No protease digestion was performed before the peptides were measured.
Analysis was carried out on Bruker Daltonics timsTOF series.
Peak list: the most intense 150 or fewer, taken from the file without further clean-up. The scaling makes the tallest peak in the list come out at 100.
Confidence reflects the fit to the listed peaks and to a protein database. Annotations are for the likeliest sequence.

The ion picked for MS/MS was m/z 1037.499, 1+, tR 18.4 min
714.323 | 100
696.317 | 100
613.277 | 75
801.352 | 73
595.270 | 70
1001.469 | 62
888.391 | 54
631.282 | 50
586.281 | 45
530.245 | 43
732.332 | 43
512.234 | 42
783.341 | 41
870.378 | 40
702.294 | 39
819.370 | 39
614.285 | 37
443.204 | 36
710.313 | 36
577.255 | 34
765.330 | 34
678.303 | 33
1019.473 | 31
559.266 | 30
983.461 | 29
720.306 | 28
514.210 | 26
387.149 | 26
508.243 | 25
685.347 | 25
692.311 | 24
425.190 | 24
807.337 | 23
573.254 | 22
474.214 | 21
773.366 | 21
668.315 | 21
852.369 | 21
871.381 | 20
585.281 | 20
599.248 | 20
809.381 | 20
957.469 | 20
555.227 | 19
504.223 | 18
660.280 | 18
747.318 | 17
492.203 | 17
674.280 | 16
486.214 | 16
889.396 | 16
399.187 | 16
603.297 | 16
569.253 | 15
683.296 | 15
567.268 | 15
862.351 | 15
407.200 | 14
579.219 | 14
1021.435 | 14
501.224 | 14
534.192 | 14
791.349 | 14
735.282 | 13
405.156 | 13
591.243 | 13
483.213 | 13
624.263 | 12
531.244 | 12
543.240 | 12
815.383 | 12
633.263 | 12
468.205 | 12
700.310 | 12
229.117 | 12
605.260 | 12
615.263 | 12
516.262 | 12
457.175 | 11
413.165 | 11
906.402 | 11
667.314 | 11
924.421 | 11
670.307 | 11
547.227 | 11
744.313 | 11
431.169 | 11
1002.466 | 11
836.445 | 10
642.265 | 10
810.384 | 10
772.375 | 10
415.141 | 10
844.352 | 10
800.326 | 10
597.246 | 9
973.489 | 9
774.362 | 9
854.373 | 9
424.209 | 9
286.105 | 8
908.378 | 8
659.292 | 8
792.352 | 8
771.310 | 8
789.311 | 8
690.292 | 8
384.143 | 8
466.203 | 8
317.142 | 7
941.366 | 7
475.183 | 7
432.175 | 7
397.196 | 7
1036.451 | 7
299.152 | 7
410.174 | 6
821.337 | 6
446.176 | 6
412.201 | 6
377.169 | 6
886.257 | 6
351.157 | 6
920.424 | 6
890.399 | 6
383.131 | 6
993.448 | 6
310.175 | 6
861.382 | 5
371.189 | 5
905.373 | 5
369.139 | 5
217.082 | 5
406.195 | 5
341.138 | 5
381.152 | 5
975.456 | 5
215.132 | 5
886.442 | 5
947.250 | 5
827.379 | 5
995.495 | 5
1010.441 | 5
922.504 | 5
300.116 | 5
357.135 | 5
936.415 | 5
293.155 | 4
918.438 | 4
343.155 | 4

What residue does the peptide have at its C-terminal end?
L/I, that is, leucine or isoleucine.

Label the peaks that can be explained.
229.117 b2, 405.156 internal-DSTT, 407.200 y4, 443.204 b4, 508.243 y5, 512.234 b5-H2O, 530.245 b5, 531.244 b5 iso1, 577.255 y6-H2O, 595.270 y6, 603.297 a6, 613.277 b6-H2O, 614.285 b6-H2O iso1, 631.282 b6, 692.311 y7-H2O, 710.313 y7, 714.323 b7-H2O, 732.332 b7, 791.349 y8-H2O, 792.352 y8-H2O iso1, 801.352 b8-H2O, 809.381 y8, 810.384 y8 iso1, 819.370 b8, 888.391 b9-H2O, 889.396 b9-H2O iso1, 890.399 b9-H2O iso2, 906.402 b9, 1019.473 precursor-H2O

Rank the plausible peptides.
* EVVDSTTSSL | almost certain

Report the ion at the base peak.
The peak at m/z 714.323 comes from b7-H2O, that is, the first 7 residues (EVVDSTT), charge 1+ after loss of water.

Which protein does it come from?
Metabotropic glutamate receptor 2 (GRM2, Q14416), residues 863 to 872.